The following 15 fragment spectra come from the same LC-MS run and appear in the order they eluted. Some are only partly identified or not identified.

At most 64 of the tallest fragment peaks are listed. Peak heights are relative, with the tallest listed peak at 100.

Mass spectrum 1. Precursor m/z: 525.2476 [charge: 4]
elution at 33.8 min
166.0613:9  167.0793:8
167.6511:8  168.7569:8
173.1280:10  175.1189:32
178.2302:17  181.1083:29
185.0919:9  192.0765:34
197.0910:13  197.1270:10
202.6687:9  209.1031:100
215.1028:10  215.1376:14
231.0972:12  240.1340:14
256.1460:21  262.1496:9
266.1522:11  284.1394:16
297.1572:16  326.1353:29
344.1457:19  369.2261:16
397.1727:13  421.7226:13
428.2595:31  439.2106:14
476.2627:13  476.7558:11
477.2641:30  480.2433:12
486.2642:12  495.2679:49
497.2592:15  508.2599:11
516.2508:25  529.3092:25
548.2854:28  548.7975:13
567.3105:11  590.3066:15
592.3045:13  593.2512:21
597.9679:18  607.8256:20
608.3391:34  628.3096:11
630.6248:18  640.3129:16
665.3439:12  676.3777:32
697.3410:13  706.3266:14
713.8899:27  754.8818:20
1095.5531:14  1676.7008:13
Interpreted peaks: [(175.1189, "y1+"), (428.2595, "y4+"), (529.3092, "y5+"), (676.3777, "y6+"), (1095.5531, "y11+"), (548.2854, "y11++"), (630.6248, "y17+++"), (209.1031, "b2+"), (640.3129, "y13-H3PO4++"), (754.8818, "y15-H3PO4++"), (181.1083, "a2+"), (628.3096, "internal-PWTKD")]
Assignment: AHPWTKDS[+79.9663]PGAGHFTPGVR
ID confidence: probable

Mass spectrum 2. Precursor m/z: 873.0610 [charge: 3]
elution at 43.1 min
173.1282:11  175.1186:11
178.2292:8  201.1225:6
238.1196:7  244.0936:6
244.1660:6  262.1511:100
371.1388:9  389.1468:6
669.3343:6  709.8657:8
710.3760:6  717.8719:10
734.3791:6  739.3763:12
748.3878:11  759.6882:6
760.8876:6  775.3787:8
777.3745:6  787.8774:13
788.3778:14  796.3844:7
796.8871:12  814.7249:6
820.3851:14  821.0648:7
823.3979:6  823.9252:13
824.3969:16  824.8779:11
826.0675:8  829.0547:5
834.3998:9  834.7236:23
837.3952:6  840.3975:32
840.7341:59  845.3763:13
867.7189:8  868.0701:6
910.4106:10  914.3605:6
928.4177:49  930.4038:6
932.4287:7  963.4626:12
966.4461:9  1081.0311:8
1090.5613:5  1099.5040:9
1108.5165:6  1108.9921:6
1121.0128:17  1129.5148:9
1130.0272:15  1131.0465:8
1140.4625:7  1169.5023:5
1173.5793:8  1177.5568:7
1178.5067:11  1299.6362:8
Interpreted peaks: [(175.1186, "y1+"), (262.1511, "y2+"), (928.4177, "y8+"), (777.3745, "y13++"), (389.1468, "b3+"), (787.8774, "b13++"), (845.3763, "b14++"), (1121.0128, "b19++"), (1178.5067, "b20++"), (910.4106, "y8-H2O+"), (1173.5793, "y21-H3PO4++"), (371.1388, "b3-H2O+"), (966.4461, "b9-H3PO4+"), (796.3844, "b14-H3PO4++"), (1129.5148, "b20-H3PO4++"), (1169.5023, "b20-H2O++"), (840.3975, "prec-H3PO4+++"), (788.3778, "b13++ M+1"), (796.8871, "b14-H3PO4++ M+1"), (840.7341, "prec-H3PO4+++ M+1")]
Assignment: [+42.0106]-MNTAPSRPS[+79.9663]PTRRDPYSFGDSR
ID confidence: favoured
Competing matches: [+42.0106]-MNTAPS[+79.9663]RPSPTRRDPYSFGDSR (outside chance)
Same sequence; the site is what is uncertain.

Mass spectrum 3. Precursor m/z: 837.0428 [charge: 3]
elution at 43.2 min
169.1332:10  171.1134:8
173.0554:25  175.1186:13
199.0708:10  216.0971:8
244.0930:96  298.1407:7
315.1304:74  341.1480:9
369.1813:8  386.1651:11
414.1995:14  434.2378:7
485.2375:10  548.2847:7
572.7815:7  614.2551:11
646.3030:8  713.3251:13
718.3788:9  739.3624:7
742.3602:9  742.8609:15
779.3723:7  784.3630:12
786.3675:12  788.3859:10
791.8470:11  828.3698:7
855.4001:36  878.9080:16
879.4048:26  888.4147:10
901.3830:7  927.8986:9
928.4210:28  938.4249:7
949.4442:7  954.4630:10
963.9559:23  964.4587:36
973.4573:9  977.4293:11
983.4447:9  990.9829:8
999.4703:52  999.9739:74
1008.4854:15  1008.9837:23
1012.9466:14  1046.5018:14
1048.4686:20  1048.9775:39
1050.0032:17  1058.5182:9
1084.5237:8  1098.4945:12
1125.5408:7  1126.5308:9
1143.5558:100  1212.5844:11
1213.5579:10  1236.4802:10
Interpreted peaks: [(175.1186, "y1+"), (434.2378, "y4+"), (548.2847, "y5+"), (718.3788, "y7+"), (949.4442, "y9+"), (1046.5018, "y10+"), (1143.5558, "y11+"), (927.8986, "y17++"), (977.4293, "y18++"), (1012.9466, "y19++"), (1048.4686, "y20++"), (173.0554, "b2+"), (244.0930, "b3+"), (315.1304, "b4+"), (414.1995, "b5+"), (485.2375, "b6+"), (742.3602, "b9+"), (928.4210, "b11+"), (1084.5237, "b12+"), (1125.5408, "y11-H2O+"), (1126.5308, "y11-NH3+"), (1212.5844, "y12-H3PO4+"), (878.9080, "y17-H3PO4++"), (963.9559, "y19-H3PO4++"), (999.4703, "y20-H3PO4++"), (216.0971, "a3+"), (171.1134, "internal-AV"), (879.4048, "y17-H3PO4++ M+1"), (964.4587, "y19-H3PO4++ M+1"), (999.9739, "y20-H3PO4++ M+1"), (1048.9775, "y20++ M+1")]
Assignment: DGAAVAAVSADRDS[+79.9663]PPC[+57.0215]AGLNATSR
ID confidence: favoured
Competing matches: DGAAVAAVS[+79.9663]ADRDSPPC[+57.0215]AGLNATSR (outside chance)
Same sequence; the site is what is uncertain.

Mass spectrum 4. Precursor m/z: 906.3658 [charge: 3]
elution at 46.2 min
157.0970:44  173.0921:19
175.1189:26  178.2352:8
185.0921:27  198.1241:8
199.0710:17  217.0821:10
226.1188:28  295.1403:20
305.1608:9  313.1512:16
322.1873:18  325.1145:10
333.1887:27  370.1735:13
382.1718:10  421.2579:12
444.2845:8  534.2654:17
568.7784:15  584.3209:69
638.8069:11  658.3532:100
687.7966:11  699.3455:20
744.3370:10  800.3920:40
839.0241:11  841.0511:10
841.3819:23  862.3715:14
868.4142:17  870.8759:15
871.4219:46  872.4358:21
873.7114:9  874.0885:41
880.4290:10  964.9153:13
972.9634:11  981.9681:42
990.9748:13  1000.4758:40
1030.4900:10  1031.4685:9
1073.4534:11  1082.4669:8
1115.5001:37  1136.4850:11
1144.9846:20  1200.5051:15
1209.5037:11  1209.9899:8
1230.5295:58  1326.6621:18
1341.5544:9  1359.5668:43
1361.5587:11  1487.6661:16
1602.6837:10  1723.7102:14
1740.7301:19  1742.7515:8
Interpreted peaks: [(175.1189, "y1+"), (322.1873, "y2+"), (421.2579, "y3+"), (584.3209, "y4+"), (699.3455, "y5+"), (800.3920, "y6+"), (871.4219, "y7+"), (1000.4758, "y8+"), (1115.5001, "y9+"), (1230.5295, "y10+"), (1359.5668, "y11+"), (1487.6661, "y12+"), (744.3370, "y12++"), (1602.6837, "y13+"), (185.0921, "b2+"), (313.1512, "b3+"), (370.1735, "b4+"), (305.1608, "y2-NH3+"), (1341.5544, "y11-H2O+"), (295.1403, "b3-H2O+"), (157.0970, "a2+"), (873.7114, "prec-H3PO4+++"), (173.0921, "internal-AT"), (198.1241, "internal-PQ-CO"), (199.0710, "internal-SE-H2O"), (217.0821, "internal-SE"), (226.1188, "internal-PQ")]
Assignment: SPQGSSES[+79.9663]TSSDKEDDEATDYVFR
ID confidence: outside chance
Competing matches: SPQGSS[+79.9663]ESTSSDKEDDEATDYVFR (outside chance); SPQGSSESTS[+79.9663]SDKEDDEATDYVFR (outside chance); SPQGSSEST[+79.9663]SSDKEDDEATDYVFR (outside chance)
Same sequence; the site is what is uncertain.

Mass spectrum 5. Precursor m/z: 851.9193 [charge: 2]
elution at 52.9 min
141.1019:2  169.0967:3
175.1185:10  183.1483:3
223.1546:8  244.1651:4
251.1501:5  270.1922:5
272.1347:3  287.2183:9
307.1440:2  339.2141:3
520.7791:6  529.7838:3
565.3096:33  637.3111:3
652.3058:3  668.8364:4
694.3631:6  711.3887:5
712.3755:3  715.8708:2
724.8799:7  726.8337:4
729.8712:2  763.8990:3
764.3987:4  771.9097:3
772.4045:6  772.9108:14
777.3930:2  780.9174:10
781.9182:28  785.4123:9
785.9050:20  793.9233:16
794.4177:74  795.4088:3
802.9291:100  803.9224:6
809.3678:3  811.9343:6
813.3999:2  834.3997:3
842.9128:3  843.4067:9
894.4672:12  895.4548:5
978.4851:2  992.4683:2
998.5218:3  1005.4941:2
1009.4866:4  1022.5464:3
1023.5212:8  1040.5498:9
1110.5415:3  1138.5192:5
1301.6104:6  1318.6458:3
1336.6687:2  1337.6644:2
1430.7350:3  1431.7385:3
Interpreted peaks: [(175.1185, "y1+"), (565.3096, "y4+"), (894.4672, "y7+"), (1009.4866, "y8+"), (1110.5415, "y9+"), (270.1922, "b2+"), (809.3678, "b6+"), (1138.5192, "b9+"), (272.1347, "y2-NH3+"), (992.4683, "y8-NH3+"), (724.8799, "y12-H3PO4++"), (339.2141, "b3-H3PO4+"), (711.3887, "b6-H3PO4+"), (1005.4941, "b8-H2O+"), (1040.5498, "b9-H3PO4+"), (520.7791, "b9-H3PO4++"), (1430.7350, "b12-H3PO4+"), (715.8708, "b12-H3PO4++"), (802.9291, "prec-H3PO4++"), (842.9128, "prec-H2O++"), (843.4067, "prec-NH3++"), (1431.7385, "b12-H3PO4+ M+1")]
Assignment: RLS[+79.9663]RTDLTDYLNR
ID confidence: secure

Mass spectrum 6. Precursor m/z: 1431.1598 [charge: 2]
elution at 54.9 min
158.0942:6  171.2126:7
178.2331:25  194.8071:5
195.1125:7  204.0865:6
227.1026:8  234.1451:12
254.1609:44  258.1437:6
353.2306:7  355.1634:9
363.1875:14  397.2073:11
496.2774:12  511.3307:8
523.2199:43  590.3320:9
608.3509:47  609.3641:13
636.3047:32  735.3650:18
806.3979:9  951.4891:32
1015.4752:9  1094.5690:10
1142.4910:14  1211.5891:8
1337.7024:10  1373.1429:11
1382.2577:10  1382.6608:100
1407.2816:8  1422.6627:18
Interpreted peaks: [(363.1875, "y3+"), (523.2199, "y4+"), (636.3047, "y5+"), (735.3650, "y6+"), (806.3979, "y7+"), (1211.5891, "y10+"), (254.1609, "b2+"), (353.2306, "b3+"), (258.1437, "y2-H2O+"), (608.3509, "b6-H3PO4+"), (1094.5690, "b11-H3PO4+"), (1422.6627, "prec-NH3++")]
Assignment: RPVSVS[+79.9663]PSSSQEISENQYAVIC[+57.0215]SEK
ID confidence: favoured
Competing matches: RPVS[+79.9663]VSPSSSQEISENQYAVIC[+57.0215]SEK (outside chance)
Same sequence; the site is what is uncertain.

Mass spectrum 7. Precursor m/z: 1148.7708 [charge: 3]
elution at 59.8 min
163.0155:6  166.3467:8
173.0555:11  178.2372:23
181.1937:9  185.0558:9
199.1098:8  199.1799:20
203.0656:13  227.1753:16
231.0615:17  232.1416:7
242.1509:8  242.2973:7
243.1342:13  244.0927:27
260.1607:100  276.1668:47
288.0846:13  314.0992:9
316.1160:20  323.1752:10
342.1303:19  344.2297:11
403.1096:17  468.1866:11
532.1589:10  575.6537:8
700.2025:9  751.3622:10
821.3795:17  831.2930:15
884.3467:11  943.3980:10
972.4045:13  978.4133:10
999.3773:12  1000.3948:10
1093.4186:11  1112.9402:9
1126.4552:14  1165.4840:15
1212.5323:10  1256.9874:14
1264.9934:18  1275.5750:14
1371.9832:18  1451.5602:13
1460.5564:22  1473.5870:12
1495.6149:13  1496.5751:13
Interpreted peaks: [(260.1607, "y2+"), (231.0615, "b2+"), (288.0846, "b3+"), (403.1096, "b4+"), (532.1589, "b5+"), (831.2930, "b8+"), (242.1509, "y2-H2O+"), (243.1342, "y2-NH3+"), (700.2025, "b7-H2O+"), (1264.9934, "b22-H3PO4++"), (203.0656, "a2+"), (244.0927, "internal-DGA"), (316.1160, "internal-EEG")]
Assignment: DDGDEEGLLTHS[+79.9663]EEELEHS[+79.9663]QDTDAEDGALQ
ID confidence: outside chance
Competing matches: DDGDEEGLLTHS[+79.9663]EEELEHSQDT[+79.9663]DAEDGALQ (outside chance); DDGDEEGLLT[+79.9663]HSEEELEHS[+79.9663]QDTDAEDGALQ (outside chance); DDGDEEGLLT[+79.9663]HS[+79.9663]EEELEHSQDTDAEDGALQ (outside chance)
Same sequence; the site is what is uncertain.

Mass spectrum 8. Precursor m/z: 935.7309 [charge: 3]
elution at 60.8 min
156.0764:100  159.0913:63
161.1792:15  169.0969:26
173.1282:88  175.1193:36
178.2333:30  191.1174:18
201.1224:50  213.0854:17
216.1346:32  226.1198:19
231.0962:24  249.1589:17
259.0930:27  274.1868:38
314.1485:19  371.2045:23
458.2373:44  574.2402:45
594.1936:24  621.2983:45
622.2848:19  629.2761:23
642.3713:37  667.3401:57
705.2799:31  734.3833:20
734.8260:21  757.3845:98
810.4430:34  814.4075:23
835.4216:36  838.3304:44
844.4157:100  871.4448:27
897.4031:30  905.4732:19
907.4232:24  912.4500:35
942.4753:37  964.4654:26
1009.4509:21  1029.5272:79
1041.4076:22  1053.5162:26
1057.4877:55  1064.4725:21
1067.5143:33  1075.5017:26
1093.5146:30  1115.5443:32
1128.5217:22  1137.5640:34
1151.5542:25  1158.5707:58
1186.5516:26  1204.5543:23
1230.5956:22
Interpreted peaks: [(156.0764, "y1+"), (371.2045, "y3+"), (458.2373, "y4+"), (621.2983, "y5+"), (734.3833, "y6+"), (835.4216, "y7+"), (964.4654, "y8+"), (1093.5146, "y9+"), (201.1224, "b2+"), (667.3401, "b6+"), (814.4075, "b7+"), (942.4753, "b8+"), (1057.4877, "b9+"), (1186.5516, "b10+"), (1075.5017, "y9-H2O+"), (1204.5543, "y10-H2O+"), (173.1282, "a2+")]
Assignment: SLLSHEFQDET[+79.9663]DTEEETLYSSKH
ID confidence: uncertain
Competing matches: SLLSHEFQDETDT[+79.9663]EEETLYSSKH (uncertain)
Same sequence; the site is what is uncertain.

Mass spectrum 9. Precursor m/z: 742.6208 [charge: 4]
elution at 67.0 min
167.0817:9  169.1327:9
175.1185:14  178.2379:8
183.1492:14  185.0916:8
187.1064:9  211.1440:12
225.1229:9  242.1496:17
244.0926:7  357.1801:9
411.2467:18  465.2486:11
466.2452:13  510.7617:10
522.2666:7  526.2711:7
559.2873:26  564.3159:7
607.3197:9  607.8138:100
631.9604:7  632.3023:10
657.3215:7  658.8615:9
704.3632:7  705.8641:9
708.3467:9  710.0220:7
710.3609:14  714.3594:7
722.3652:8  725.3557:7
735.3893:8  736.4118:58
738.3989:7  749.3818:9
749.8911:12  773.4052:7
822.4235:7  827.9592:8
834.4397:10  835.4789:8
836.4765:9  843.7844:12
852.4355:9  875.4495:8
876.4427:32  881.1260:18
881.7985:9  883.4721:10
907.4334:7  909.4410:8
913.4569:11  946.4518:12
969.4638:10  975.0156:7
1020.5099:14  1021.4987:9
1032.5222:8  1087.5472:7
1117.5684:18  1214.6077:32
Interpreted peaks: [(175.1185, "y1+"), (466.2452, "y4+"), (1020.5099, "y9+"), (510.7617, "y9++"), (1117.5684, "y10+"), (559.2873, "y10++"), (1214.6077, "y11+"), (607.8138, "y11++"), (705.8641, "y13++"), (749.3818, "y14++"), (834.4397, "y16++"), (211.1440, "b2+"), (852.4355, "b9+"), (183.1492, "a2+")]
Assignment: LPPASTPTSPSS[+79.9663]PGLSPVPPPDKVDGFSR
ID confidence: outside chance
Competing matches: LPPASTPTS[+79.9663]PSSPGLSPVPPPDKVDGFSR (outside chance); LPPAST[+79.9663]PTSPSSPGLSPVPPPDKVDGFSR (outside chance); LPPASTPTSPS[+79.9663]SPGLSPVPPPDKVDGFSR (outside chance)
Same sequence; the site is what is uncertain.

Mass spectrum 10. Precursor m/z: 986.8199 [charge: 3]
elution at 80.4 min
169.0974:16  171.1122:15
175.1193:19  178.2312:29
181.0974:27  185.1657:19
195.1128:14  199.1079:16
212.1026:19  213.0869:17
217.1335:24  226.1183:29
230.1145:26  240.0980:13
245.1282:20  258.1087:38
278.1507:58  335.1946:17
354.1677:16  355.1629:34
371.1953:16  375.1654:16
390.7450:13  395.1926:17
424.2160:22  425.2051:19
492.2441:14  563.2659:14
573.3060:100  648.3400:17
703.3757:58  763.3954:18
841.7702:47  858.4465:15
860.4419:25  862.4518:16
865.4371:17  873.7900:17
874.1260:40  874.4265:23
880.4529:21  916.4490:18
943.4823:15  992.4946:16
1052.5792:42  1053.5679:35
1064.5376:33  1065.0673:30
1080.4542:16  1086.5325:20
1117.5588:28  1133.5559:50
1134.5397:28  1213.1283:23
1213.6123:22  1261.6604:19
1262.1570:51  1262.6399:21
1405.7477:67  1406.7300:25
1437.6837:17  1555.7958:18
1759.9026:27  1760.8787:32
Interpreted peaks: [(335.1946, "y3+"), (865.4371, "y8+"), (1405.7477, "y13+"), (703.3757, "y13++"), (1759.9026, "y16+"), (880.4529, "y16++"), (1064.5376, "y20++"), (1213.1283, "y23++"), (1261.6604, "y24++"), (873.7900, "y25+++"), (424.2160, "y8-H2O++"), (874.1260, "y25+++ M+1"), (1262.1570, "y24++ M+1")]
Assignment: S[+79.9663]ATPPPAEPASLPQEPPKAFSWASVTSK
ID confidence: uncertain
Competing matches: SAT[+79.9663]PPPAEPASLPQEPPKAFSWASVTSK (outside chance)
Same sequence; the site is what is uncertain.

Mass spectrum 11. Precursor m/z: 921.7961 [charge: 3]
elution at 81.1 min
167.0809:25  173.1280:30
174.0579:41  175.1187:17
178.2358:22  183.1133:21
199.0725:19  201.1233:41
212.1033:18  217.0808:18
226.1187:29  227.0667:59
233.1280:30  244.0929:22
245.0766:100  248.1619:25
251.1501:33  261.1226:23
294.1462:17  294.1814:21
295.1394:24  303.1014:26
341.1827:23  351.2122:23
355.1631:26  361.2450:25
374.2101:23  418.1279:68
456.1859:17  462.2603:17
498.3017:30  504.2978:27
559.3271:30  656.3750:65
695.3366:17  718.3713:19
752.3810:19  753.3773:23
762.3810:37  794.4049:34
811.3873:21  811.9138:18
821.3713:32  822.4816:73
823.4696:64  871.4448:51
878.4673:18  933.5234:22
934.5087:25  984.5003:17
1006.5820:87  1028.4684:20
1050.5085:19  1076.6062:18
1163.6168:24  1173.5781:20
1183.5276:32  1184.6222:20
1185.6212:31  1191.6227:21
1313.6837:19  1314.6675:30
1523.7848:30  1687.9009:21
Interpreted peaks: [(248.1619, "y2+"), (361.2450, "y3+"), (498.3017, "y4+"), (822.4816, "y7+"), (1313.6837, "y11+"), (201.1233, "b2+"), (933.5234, "y8-NH3+"), (183.1133, "b2-H2O+"), (341.1827, "b4-H3PO4+"), (695.3366, "b7-H3PO4+"), (794.4049, "b8-H3PO4+"), (173.1280, "a2+")]
Assignment: LSAS[+79.9663]PQEVGKPYLESFQPNLHITK
ID confidence: probable

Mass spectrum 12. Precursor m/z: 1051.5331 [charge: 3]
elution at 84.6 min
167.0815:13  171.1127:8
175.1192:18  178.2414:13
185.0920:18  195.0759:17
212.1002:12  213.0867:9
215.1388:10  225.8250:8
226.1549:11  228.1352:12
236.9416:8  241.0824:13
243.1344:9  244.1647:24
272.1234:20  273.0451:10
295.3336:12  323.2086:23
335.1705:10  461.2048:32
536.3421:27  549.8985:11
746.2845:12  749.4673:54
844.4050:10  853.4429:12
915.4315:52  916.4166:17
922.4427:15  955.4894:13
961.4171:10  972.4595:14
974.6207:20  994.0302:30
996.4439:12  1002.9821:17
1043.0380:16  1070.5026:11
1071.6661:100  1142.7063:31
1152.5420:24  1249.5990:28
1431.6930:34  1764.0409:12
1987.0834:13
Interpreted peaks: [(175.1192, "y1+"), (749.4673, "y7+"), (974.6207, "y9+"), (1071.6661, "y10+"), (536.3421, "y10++"), (1142.7063, "y11+"), (994.0302, "y19++"), (185.0920, "b2-H2O+"), (272.1234, "b3-H2O+"), (323.2086, "internal-PPK")]
Assignment: TTSVS[+79.9663]PSAELLPDSTSEEVAPPKPPLPGIR
ID confidence: outside chance
Competing matches: TT[+79.9663]SVSPSAELLPDSTSEEVAPPKPPLPGIR (outside chance); TTS[+79.9663]VSPSAELLPDSTSEEVAPPKPPLPGIR (outside chance)
Same sequence; the site is what is uncertain.

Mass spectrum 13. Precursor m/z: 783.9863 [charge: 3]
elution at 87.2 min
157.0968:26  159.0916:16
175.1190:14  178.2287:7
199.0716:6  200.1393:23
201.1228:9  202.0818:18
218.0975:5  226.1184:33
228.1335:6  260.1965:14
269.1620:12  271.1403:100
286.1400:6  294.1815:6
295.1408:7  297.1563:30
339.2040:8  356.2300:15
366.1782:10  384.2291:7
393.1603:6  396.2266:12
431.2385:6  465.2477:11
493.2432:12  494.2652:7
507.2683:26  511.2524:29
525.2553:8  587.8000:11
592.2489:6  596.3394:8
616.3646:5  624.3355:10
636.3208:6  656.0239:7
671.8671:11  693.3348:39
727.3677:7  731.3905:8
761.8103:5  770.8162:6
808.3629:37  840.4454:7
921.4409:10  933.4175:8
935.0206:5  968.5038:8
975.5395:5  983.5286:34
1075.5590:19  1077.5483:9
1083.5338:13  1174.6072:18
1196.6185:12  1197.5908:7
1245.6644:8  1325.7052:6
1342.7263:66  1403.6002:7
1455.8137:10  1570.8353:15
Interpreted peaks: [(175.1190, "y1+"), (507.2683, "y5+"), (636.3208, "y6+"), (693.3348, "y7+"), (808.3629, "y8+"), (921.4409, "y9+"), (202.0818, "b2+"), (297.1563, "b3-H2O+"), (286.1400, "internal-LDG"), (159.0916, "imm W")]
Assignment: SNISGWWS[+79.9663]SDDNLDGEGGAFR
ID confidence: outside chance
Competing matches: SNIS[+79.9663]GWWSSDDNLDGEGGAFR (outside chance); SNISGWWSS[+79.9663]DDNLDGEGGAFR (outside chance); S[+79.9663]NISGWWSSDDNLDGEGGAFR (outside chance)
Same sequence; the site is what is uncertain.

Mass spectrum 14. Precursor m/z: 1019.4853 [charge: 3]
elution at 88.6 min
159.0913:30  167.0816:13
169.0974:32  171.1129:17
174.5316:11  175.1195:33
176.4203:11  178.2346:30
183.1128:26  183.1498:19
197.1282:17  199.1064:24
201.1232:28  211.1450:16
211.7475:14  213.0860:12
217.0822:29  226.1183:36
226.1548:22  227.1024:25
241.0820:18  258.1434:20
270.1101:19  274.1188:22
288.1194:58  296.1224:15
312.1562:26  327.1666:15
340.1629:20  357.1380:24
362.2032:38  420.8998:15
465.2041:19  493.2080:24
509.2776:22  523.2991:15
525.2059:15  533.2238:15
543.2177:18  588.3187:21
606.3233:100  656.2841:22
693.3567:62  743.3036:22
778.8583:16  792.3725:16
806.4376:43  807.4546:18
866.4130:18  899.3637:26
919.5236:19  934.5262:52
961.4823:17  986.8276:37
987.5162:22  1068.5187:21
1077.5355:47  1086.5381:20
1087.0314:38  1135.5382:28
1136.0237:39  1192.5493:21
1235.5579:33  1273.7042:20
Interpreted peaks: [(362.2032, "y3+"), (606.3233, "y5+"), (693.3567, "y6+"), (806.4376, "y7+"), (919.5236, "y8+"), (1273.7042, "y11+"), (201.1232, "b2+"), (258.1434, "y2-NH3+"), (588.3187, "y5-H2O+"), (1086.5381, "y19-H3PO4++"), (183.1128, "b2-H2O+"), (312.1562, "b3-H2O+"), (986.8276, "prec-H3PO4+++"), (270.1101, "internal-SEA-H2O"), (288.1194, "internal-SEA"), (743.3036, "internal-PEEHYS"), (159.0913, "imm W"), (1087.0314, "y19-H3PO4++ M+1")]
Assignment: ISEASWLPEEHYSSS[+79.9663]PEKILSPFSQK
ID confidence: uncertain
Competing matches: ISEASWLPEEHYS[+79.9663]SSPEKILSPFSQK (outside chance); ISEASWLPEEHYSS[+79.9663]SPEKILSPFSQK (outside chance)
Same sequence; the site is what is uncertain.

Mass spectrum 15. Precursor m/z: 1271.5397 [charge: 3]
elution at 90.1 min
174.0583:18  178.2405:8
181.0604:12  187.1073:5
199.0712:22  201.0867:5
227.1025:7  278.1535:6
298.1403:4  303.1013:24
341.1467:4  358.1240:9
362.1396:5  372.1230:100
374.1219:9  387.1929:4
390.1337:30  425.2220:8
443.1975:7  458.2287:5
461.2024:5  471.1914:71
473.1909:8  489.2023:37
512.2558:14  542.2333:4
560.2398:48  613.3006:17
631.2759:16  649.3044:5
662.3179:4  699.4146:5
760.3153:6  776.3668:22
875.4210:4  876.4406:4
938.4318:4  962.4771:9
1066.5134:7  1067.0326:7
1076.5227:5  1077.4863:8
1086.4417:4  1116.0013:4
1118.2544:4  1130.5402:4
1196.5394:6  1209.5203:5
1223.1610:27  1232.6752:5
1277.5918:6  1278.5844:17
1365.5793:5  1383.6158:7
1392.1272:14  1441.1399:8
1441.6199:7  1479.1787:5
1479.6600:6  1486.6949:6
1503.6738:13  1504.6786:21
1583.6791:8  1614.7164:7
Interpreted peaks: [(278.1535, "y2+"), (425.2220, "y3+"), (512.2558, "y4+"), (613.3006, "y5+"), (776.3668, "y6+"), (962.4771, "y8+"), (1277.5918, "y11+"), (1503.6738, "y13+"), (174.0583, "b1+"), (303.1013, "b2+"), (390.1337, "b3+"), (489.2023, "b4+"), (560.2398, "b5+"), (631.2759, "b6+"), (760.3153, "b7+"), (372.1230, "b3-H2O+"), (471.1914, "b4-H2O+"), (542.2333, "b5-H2O+"), (1441.6199, "b14-NH3+"), (362.1396, "a3+"), (187.1073, "internal-SV"), (201.0867, "internal-AE"), (227.1025, "internal-PE"), (1504.6786, "y13+ M+1")]
Assignment: [+42.0106]-MESVAAESSPALENEHFQET[+79.9663]PESNNSVYTSFMK
ID confidence: favoured
Competing matches: [+42.0106]-MESVAAESS[+79.9663]PALENEHFQETPESNNSVYTSFMK (outside chance)
Same sequence; the site is what is uncertain.

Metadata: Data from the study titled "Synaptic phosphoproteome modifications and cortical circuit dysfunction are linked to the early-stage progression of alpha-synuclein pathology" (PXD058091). The sample is from Mus musculus. Conditions of this sample: strain: C57; material: sensorimotor cortex homogenate; treatment: alpha-synuclein preformed fibrils; time: 3 months post-injection; extract: phosphopeptide enrichment (PolyMAC). Proteins were subjected to digestion with trypsin. Fragmentation by HCD; spectra measured on Orbitrap Fusion Lumos.